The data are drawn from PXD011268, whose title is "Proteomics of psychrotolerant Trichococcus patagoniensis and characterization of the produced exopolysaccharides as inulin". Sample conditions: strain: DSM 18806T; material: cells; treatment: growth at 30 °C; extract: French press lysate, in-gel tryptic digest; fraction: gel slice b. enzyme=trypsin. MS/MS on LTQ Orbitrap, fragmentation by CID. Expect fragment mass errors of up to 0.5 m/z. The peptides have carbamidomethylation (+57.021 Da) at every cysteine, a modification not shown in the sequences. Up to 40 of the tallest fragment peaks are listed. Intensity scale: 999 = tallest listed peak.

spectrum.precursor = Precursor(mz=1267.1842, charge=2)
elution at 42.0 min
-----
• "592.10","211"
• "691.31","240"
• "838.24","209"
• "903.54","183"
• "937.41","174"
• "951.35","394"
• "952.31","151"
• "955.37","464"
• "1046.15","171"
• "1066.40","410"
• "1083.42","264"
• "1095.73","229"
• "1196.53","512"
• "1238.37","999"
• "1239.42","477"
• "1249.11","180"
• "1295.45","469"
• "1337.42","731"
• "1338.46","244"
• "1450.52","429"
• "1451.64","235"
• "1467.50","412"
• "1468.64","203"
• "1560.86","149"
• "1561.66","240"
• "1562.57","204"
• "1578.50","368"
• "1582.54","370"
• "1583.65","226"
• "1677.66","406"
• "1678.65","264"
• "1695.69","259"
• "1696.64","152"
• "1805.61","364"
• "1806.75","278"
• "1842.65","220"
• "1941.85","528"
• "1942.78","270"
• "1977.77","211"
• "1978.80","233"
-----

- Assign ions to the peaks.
  - 592.10: y5
- 691.31: y6
- 838.24: y7 or b8-18
- 903.54: y16^2
- 937.41: b9-18
- 951.35: y8
- 952.31: y8 isotope
- 955.37: b9
- 1046.15: y19^2
- 1066.40: y9 or b10-17
- 1083.42: b10
- 1095.73: y20^2
- 1196.53: b11
- 1238.37: y11
- 1239.42: y11 isotope
- 1295.45: b12
- 1337.42: y12
- 1338.46: y12 isotope
- 1450.52: y13
- 1451.64: y13 isotope
- 1467.50: b14
- 1468.64: b14 isotope
- 1561.66: y14-17
- 1562.57: y14-17 isotope
- 1578.50: y14
- 1582.54: b15
- 1583.65: b15 isotope
- 1677.66: y15
- 1695.69: b16
- 1696.64: b16 isotope
- 1805.61: y16
- 1806.75: y16 isotope
- 1842.65: b17
- 1941.85: b18
- 1942.78: b18 isotope
- 1977.77: y18
- 1978.80: y18 isotope

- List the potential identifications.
  LTEVLGDKVQIVGDDLFVTNTEK
How sure: 0.99

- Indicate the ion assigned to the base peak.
  mz=1238.37; ion=y11; description=the last 11 residues (GDDLFVTNTEK), charge 1+

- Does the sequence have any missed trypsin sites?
  Yes: after K8 (1 in all).

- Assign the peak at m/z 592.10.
  m/z 592.10 is y5: the last 5 residues (TNTEK), charge 1+.

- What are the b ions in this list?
  b9, b10, b11, b12, b14, b15, b16, b17 and b18.